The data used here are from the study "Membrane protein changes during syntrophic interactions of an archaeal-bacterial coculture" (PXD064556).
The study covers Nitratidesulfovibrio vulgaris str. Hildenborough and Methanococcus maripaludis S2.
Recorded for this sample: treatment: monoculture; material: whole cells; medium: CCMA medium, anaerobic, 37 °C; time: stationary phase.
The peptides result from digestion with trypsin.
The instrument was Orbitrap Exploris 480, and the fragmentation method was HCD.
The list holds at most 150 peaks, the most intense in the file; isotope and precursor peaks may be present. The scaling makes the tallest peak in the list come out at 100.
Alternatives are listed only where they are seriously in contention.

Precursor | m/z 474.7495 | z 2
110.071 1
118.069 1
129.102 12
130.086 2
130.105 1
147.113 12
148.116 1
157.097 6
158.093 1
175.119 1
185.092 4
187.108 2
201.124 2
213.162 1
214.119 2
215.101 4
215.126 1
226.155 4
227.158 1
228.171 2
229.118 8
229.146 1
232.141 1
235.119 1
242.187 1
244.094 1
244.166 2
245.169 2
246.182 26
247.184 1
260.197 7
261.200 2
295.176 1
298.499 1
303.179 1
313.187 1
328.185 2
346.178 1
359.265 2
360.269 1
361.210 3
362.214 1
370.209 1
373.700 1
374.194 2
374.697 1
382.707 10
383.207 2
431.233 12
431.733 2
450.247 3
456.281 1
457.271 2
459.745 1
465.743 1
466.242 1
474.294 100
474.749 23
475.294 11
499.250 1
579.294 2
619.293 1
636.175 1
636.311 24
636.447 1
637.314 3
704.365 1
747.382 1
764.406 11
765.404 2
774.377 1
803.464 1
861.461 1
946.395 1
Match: SPKGEFAGR [very high, 99%]
Modified residues: none
Calculated monoisotopic mass: 947.4825 Da
Bonds covered: 8 of 8
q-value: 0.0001
Protein's organism: Methanococcus maripaludis
Peak assignments: 636.311 [y6] | 474.749 [precursor^2+] | 431.233 [y8^2+] | 764.406 [y7] | 382.707 [y7^2+] | 157.097 [a2] | 226.155 [int(PK)] | 185.092 [b2] | 637.314 [y6 M+1] | 450.247 [y4] | 383.207 [y7^2+ M+1] | 579.294 [y5] | 431.733 [y8^2+ M+1] | 374.194 [y7-17^2+] | 765.404 [y7 M+1] | 465.743 [precursor-18^2+] | 313.187 [b3] | 175.119 [y1] | 303.179 [y3] | 295.176 [b3-18] | 232.141 [y2] | 466.242 [precursor-18^2+ M+1] | 158.093 [y1-17] | 370.209 [b4] | 747.382 [y7-17] | 373.700 [y7-18^2+] | 374.697 [y7-17^2+ M+1] | 499.250 [b5] | 861.461 [y8] | 774.377 [b8] | 227.158 [int(PK) M+1]